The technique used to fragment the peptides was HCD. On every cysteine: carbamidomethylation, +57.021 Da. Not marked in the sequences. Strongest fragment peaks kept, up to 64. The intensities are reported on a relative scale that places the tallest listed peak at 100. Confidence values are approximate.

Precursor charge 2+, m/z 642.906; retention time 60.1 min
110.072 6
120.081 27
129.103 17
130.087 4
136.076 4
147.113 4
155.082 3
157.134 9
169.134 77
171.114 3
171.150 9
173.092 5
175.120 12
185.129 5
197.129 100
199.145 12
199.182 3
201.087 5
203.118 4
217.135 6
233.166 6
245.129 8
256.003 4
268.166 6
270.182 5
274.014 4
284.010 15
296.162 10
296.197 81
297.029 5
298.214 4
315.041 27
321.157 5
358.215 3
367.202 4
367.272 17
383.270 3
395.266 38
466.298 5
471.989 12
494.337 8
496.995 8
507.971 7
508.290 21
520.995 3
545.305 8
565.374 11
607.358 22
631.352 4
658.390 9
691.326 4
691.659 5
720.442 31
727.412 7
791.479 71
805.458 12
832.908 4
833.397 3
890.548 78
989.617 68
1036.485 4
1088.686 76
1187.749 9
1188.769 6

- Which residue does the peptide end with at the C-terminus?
  Arginine, written R.

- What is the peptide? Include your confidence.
  PVVVVAIVGLYR, probability 99%

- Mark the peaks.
  b2+ 197.129, b3+ 296.197, y8+ 890.548, a2+ 169.134, y10+ 1088.686, y7+ 791.479, y9+ 989.617, b4+ 395.266, y6+ 720.442, y5+ 607.358, y4+ 508.290, a4+ 367.272, y1+ 175.120, int(VV) 199.145, b6+ 565.374, int(AI-CO) 157.134, y11+ 1187.749, int(VV-CO) 171.150, b5+ 494.337, int(AI) 185.129, int(VVA) 270.182, y2-NH3+ 321.157, int(VVV) 298.214, imm Y 136.076, int(VA) 171.114

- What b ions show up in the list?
  b2, b3, b4, b5 and b6.

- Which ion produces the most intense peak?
  What appears at m/z 197.129 is b2+, namely the first 2 residues (PV), charge 1+.

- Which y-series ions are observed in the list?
  y1, y4, y5, y6, y7, y8, y9, y10 and y11.